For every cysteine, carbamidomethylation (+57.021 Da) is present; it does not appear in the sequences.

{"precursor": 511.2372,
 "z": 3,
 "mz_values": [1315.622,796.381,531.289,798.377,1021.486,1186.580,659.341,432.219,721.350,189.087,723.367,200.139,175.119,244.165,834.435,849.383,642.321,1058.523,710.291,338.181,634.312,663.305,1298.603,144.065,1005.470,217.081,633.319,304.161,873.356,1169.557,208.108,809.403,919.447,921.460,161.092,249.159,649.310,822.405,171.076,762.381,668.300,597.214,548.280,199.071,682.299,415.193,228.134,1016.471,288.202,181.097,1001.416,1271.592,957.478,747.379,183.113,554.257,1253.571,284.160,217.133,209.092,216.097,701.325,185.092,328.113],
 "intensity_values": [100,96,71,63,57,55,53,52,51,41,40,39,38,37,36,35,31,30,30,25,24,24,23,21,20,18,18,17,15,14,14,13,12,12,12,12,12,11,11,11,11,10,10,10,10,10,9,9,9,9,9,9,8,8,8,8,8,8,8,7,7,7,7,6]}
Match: unassigned

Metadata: This one is from Homo sapiens. Sample details: material: kidney glomeruli (laser-microdissected, FFPE biopsy); clinical group: membranous nephropathy. Proteolysis: trypsin. Run on Q Exactive.